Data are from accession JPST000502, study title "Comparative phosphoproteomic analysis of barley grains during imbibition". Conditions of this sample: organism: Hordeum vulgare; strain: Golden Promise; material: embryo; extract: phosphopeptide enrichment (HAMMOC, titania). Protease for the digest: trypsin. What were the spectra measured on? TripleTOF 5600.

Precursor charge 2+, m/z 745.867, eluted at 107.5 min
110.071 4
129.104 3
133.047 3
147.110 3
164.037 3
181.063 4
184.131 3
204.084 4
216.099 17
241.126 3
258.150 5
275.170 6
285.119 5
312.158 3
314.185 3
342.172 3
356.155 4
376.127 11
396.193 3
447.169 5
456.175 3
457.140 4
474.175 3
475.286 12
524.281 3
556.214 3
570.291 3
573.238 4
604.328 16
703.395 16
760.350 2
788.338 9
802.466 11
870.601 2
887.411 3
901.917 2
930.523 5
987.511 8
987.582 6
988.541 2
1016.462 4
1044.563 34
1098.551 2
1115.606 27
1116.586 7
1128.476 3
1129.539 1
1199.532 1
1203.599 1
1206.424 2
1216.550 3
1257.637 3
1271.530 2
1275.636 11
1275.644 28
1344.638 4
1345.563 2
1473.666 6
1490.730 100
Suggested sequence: SQC[Carbamidomethyl]AGGQVVESIQK
Est. probability: 0.99
Other contenders: n/a
Mods: carbamidomethylation on C3
Chemical formula: C60H103N19O23S
Calculated monoisotopic mass: 1489.7195 Da
Intensity explained: 68%
Bond coverage: 10 of 13
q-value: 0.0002
Assigned peaks:
129.104  y1-H2O
216.099  b2
258.150  y2-NH3
275.170  y2
376.127  b3
447.169  b4
475.286  y4
604.328  y5
703.395  y6
788.338  b8
802.466  y7
887.411  b9
930.523  y8
1016.462  b10
1044.563  y10
1115.606  y11
1199.532  b12-NH3
1216.550  b12
1257.637  y12-H2O
1275.636  y12
1344.638  b13
1490.730  parent